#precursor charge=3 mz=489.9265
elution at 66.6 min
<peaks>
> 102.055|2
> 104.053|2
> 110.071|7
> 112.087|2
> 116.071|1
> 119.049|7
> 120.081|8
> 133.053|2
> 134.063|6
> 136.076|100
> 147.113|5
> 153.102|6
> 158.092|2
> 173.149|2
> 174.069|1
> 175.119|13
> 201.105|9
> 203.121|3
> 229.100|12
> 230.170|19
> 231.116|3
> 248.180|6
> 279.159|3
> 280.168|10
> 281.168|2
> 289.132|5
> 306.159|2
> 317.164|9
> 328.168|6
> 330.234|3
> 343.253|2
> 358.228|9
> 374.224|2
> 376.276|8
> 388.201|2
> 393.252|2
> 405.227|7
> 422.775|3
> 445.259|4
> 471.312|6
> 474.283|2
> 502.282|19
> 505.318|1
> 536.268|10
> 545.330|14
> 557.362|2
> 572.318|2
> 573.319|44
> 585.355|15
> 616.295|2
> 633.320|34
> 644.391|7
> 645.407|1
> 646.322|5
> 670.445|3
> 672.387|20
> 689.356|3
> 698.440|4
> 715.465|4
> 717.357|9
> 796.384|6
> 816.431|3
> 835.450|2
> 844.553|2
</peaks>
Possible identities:
- [TMT6plex]-GSAGAVYPMVMR, probability 0.99
Mods: a TMT 6/10/11-plex tag on the N-terminus; Monoisotopic mass: 1466.7577 Da; Mass error: -0.0 ppm; Matched intensity: 67%; Bond coverage: 10 of 11; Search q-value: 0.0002; Precursor neutral mass: 1466.758 Da
Fragment assignments: 175.119 [y1]; 306.159 [y2]; 405.227 [y3]; 536.268 [y4]; 633.320 [y5]; 317.164 [y5(2+)]; 796.384 [y6]; 374.224 [b2]; 445.259 [b3]; 502.282 [b4]; 573.319 [b5]; 672.387 [b6]; 835.450 [b7]; 158.092 [y1-NH3]; 289.132 [y2-NH3]; 388.201 [y3-NH3]; 616.295 [y5-NH3]; 644.391 [a6]; 201.105 [int. PM-CO]; 203.121 [int. MV-CO]; 229.100 [int. PM]; 231.116 [int. MV]; 328.168 [int. PMV]; 104.053 [imm. M]; 112.087 [imm. R-NH3]; 136.076 [imm. Y]; 230.170 [tag ion]

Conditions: Sample organism: Canis lupus. Sample details: material: serum. Digestion of the proteins employed trypsin. Spectra were acquired on Q Exactive.